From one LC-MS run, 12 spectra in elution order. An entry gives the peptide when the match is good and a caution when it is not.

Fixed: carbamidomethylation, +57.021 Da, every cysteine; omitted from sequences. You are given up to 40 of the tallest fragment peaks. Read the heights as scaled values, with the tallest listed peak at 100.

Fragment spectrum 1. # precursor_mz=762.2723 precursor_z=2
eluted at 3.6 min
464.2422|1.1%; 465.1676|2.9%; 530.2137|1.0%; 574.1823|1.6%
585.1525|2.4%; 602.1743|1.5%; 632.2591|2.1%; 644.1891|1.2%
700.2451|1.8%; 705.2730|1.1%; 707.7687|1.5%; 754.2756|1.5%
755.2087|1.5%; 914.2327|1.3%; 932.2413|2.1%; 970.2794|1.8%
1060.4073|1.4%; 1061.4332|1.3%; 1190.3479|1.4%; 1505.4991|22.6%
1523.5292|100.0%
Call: CSGCHSY(+79.97)QESTK
Probability correct: 80%
Not ruled out: CSGCHS(+79.97)YQESTK (prob. 10%)
The doubt is over which residue is modified.
Interpreted peaks (first sequence): 464.2422 y4 | 530.2137 y8^2 | 602.1743 b5 | 932.2413 b7 | 914.2327 b7-18 | 574.1823 a5 | 1523.5292 p

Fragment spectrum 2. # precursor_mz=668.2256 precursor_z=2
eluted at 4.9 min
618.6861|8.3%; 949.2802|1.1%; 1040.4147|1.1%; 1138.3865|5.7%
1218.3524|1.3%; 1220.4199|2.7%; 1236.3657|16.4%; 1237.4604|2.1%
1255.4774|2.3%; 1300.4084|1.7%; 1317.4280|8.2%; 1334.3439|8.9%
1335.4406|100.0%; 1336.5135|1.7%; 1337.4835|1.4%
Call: DRDGY(+79.97)SY(+79.97)GSR
Probability correct: 25%
Not ruled out: DRDGY(+79.97)S(+79.97)YGSR (prob. 10%); DRDGY(+79.97)SYGS(+79.97)R (prob. 10%); DRDGYS(+79.97)Y(+79.97)GSR (prob. 5%); anything else (prob. 50%)
The doubt is over which residue is modified.
Interpreted peaks (first sequence): 949.2802 y7 | 1220.4199 y9 | 1335.4406 p

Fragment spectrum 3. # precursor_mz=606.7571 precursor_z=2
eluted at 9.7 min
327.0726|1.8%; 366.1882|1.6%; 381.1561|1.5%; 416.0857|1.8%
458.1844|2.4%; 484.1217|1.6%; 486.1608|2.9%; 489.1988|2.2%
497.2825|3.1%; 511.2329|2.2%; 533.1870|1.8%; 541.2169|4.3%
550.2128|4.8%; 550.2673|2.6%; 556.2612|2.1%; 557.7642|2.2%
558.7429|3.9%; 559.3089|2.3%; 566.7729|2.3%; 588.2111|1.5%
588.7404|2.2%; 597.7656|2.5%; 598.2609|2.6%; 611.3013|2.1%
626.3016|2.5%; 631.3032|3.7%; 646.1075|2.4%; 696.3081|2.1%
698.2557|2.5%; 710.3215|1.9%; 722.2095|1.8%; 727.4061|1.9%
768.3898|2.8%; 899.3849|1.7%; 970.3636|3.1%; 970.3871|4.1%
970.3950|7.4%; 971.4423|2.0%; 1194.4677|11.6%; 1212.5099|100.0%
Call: LEY(+79.97)TEHQGR
Probability correct: 90%
PTMs: phosphorylation on Y3; Chemical formula: C48H74N15O20P; Intensity explained: 60%; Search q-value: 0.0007
Interpreted peaks: 626.3016 y5 | 970.3871 y7 | 550.2128 y8^2 | 486.1608 b3 | 710.3215 y6-17 | 541.2169 y8-18^2 | 698.2557 b5-18 | 557.7642 p-98^2 | 1212.5099 p

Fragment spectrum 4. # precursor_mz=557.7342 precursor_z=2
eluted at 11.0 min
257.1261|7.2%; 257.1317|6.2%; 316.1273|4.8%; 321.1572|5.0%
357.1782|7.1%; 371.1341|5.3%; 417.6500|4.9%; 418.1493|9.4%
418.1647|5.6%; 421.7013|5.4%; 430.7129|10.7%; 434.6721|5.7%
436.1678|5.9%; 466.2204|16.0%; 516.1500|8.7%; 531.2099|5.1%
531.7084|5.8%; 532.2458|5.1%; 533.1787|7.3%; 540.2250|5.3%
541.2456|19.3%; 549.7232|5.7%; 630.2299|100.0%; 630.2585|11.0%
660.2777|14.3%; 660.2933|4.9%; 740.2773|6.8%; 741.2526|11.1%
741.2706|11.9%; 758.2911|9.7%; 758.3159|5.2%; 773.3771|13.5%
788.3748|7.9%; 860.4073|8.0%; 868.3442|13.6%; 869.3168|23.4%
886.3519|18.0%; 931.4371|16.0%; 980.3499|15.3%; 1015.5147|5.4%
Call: VEQQPDY(+79.97)R
Probability correct: 99%
PTMs: phosphorylation on Y7; Chemical formula: C44H68N13O19P; Intensity explained: 49%; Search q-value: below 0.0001
Interpreted peaks: 418.1493 y2 | 533.1787 y3 | 630.2299 y4 | 758.2911 y5 | 886.3519 y6 | 357.1782 b3 | 516.1500 y3-17 | 740.2773 y5-18 | 371.1341 y5-17^2 | 868.3442 y6-18 | 869.3168 y6-17 | 434.6721 y6-18^2 | 257.1261 int. QQ

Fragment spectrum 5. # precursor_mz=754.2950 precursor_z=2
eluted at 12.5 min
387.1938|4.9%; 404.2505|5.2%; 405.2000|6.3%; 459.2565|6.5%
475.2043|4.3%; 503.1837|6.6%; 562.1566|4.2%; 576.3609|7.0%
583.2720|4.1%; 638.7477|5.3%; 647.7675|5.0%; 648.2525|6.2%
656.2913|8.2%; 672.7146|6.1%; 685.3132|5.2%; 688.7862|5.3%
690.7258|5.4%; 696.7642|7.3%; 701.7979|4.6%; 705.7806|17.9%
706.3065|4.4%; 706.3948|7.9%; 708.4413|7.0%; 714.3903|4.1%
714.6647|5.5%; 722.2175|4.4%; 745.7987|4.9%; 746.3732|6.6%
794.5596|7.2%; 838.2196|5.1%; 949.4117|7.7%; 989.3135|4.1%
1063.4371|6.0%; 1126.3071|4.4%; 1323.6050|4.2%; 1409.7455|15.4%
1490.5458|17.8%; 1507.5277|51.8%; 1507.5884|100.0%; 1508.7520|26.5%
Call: DVDDDY(+79.97)ETAEKK
Probability correct: 35%
Not ruled out: DVDDDYET(+79.97)AEKK (prob. 25%); anything else (prob. 40%)
The doubt is over which residue is modified.
Interpreted peaks (first sequence): 404.2505 y3 | 1063.4371 y8 | 1507.5884 p

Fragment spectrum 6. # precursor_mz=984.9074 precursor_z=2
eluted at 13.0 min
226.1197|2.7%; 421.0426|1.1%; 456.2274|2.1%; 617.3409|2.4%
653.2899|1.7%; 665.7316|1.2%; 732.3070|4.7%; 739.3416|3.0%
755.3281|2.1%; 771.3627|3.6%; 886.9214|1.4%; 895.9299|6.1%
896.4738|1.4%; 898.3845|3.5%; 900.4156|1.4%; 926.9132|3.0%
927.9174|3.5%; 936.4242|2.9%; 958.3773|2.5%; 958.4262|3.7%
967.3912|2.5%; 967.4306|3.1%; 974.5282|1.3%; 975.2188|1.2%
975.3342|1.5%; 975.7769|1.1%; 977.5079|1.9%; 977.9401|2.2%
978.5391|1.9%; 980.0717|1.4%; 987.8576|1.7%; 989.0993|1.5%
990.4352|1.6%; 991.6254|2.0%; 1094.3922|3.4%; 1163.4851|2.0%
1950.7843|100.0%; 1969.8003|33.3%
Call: QPASAQSTPSTT(+79.97)PHSS(+79.97)PK
Probability correct: 25%
Not ruled out: QPASAQSTPS(+79.97)TTPHSS(+79.97)PK (prob. 10%); QPASAQSTPSTT(+79.97)PHS(+79.97)SPK (prob. 5%); QPASAQSTPST(+79.97)TPHSS(+79.97)PK (prob. 5%); anything else (prob. 55%)
The doubt is over which residue is modified.
Interpreted peaks (first sequence): 732.3070 y6 | 226.1197 b2 | 771.3627 b8 | 653.2899 b7-17

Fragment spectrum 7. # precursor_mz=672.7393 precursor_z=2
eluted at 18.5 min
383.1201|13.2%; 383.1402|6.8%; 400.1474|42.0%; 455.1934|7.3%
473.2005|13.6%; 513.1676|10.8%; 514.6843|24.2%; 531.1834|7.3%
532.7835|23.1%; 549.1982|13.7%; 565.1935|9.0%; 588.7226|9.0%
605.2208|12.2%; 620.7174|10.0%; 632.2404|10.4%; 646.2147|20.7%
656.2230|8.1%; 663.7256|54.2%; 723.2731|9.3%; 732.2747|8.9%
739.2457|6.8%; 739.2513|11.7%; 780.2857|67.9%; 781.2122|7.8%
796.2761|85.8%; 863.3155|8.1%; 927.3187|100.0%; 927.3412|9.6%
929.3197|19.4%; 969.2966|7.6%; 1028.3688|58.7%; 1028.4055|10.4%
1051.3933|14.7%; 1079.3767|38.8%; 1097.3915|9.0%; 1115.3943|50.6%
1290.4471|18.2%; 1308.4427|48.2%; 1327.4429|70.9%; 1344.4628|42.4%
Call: DNSTMGY(+79.97)M(+15.99)MAK
Probability correct: 55%
Not ruled out: DNSTMGY(+79.97)MM(+15.99)AK (prob. 40%)
The doubt is over which residue is modified.
Interpreted peaks (first sequence): 739.2513 y5 | 796.2761 y6 | 927.3187 y7 | 1028.3688 y8 | 514.6843 y8^2 | 1115.3943 y9 | 549.1982 b5 | 732.2747 y6-64 | 863.3155 y7-64 | 1051.3933 y9-64 | 1097.3915 y9-18 | 400.1474 b4-18 | 531.1834 b5-18 | 663.7256 p-18^2 | 1344.4628 p

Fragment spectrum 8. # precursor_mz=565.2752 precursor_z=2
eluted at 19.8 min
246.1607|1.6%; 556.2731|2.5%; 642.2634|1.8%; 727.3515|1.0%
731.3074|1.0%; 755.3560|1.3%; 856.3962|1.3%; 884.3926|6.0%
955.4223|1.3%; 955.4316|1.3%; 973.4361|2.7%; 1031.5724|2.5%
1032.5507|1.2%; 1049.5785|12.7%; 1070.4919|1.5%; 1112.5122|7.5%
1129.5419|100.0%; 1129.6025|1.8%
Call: RIEY(+79.97)IEAR
Probability correct: 90%
PTMs: phosphorylation on Y4; Chemical formula: C46H77N14O17P; Intensity explained: 81%; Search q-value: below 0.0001
Interpreted peaks: 246.1607 y2 | 731.3074 y5 | 973.4361 y7 | 642.2634 b4 | 755.3560 b5 | 884.3926 b6 | 955.4316 b7 | 727.3515 a5 | 856.3962 a6 | 556.2731 p-18^2 | 1129.5419 p

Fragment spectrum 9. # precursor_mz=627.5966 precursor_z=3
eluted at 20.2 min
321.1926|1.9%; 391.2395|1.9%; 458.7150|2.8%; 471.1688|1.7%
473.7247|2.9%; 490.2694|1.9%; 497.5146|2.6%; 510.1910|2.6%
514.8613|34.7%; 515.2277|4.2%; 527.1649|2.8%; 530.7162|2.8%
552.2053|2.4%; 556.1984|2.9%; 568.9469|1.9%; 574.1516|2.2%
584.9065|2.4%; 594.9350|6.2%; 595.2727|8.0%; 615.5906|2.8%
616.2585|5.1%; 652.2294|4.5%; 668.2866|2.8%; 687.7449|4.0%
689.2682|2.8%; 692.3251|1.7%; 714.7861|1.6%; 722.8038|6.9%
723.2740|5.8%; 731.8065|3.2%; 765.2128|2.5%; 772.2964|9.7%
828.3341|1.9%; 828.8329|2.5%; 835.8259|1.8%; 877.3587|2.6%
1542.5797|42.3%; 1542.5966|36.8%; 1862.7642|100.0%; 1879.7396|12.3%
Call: QPIPAAY(+79.97)NRY(+79.97)DQER
Probability correct: 90%
PTMs: phosphorylation on Y7 and phosphorylation on Y10; Chemical formula: C75H115N23O30P2; Intensity explained: 35%; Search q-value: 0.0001
Interpreted peaks: 530.7162 y7^2 | 652.2294 y8^2 | 687.7449 y9^2 | 723.2740 y10^2 | 1542.5797 y11 | 514.8613 y11^3 | 828.3341 y12^2 | 584.9065 y13^3 | 321.1926 b3-18 | 490.2694 b5-17 | 594.9350 p-98^3 | 595.2727 p-98^3+i | 828.8329 y12^2+i

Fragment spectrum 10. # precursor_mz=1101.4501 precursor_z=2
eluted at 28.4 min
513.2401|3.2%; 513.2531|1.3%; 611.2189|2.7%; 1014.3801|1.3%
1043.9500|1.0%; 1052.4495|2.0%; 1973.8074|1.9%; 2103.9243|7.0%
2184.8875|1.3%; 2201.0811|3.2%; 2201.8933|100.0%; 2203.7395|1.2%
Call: SRDAT(+79.97)PPVS(+79.97)PINMEDQER
Probability correct: 45%
Not ruled out: S(+79.97)RDATPPVS(+79.97)PINMEDQER (prob. 15%); anything else (prob. 40%)
The doubt is over which residue is modified.
Interpreted peaks (first sequence): 611.2189 b5 | 1014.3801 b17^2 | 513.2401 b5-98 | 1052.4495 p-98^2 | 2201.8933 p

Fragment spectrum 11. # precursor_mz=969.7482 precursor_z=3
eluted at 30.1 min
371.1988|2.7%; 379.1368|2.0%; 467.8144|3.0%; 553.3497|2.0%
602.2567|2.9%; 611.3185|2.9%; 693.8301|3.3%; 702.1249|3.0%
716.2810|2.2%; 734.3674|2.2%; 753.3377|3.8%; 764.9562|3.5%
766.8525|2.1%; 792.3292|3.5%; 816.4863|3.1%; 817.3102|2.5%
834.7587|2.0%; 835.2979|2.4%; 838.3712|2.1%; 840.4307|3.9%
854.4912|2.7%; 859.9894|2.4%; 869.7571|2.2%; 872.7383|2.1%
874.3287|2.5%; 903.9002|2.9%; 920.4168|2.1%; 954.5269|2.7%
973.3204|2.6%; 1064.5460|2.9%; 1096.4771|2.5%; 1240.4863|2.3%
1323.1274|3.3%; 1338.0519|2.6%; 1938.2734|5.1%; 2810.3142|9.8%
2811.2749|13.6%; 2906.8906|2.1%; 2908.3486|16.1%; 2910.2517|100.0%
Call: NKQDDDLNCEPLS(+79.97)PHNIT(+79.97)PEPVSK
Probability correct: 30%
Not ruled out: NKQDDDLNCEPLS(+79.97)PHNITPEPVS(+79.97)K (prob. 15%); NKQDDDLNCEPLSPHNIT(+79.97)PEPVS(+79.97)K (prob. 15%); anything else (prob. 40%)
The doubt is over which residue is modified.
Interpreted peaks (first sequence): 838.3712 y14^2 | 1096.4771 y18^2 | 371.1988 b3 | 716.2810 b6

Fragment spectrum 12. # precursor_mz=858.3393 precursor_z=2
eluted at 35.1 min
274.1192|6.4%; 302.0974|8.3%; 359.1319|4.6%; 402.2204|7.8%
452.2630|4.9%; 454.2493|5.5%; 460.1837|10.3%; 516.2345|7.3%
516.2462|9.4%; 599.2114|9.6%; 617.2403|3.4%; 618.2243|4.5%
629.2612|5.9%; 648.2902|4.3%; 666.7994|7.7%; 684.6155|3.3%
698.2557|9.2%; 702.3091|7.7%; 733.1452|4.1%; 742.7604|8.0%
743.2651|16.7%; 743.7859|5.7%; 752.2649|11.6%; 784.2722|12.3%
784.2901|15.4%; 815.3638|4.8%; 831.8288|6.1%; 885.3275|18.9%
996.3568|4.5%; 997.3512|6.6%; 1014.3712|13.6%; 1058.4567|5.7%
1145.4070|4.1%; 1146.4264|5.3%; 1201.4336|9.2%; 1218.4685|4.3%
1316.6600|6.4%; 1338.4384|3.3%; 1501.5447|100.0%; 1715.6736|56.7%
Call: TIWDGEETSY(+79.97)CFK
Probability correct: 90%
PTMs: phosphorylation on Y10; Chemical formula: C73H103N16O28PS; Intensity explained: 56%
Interpreted peaks: 784.2722 y5 | 885.3275 y6 | 1014.3712 y7 | 1501.5447 y11 | 516.2462 b4 | 702.3091 b6 | 996.3568 y7-18 | 997.3512 y7-17 | 742.7604 y11-17^2 | 1715.6736 p | 302.0974 int. DGE

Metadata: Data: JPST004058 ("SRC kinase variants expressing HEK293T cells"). The sample originates from Homo sapiens. Experimental condition: strain: HEK293T; material: cell lysate; extract: TiO2 phosphopeptide enrichment. The protein sample was treated with trypsin for digestion.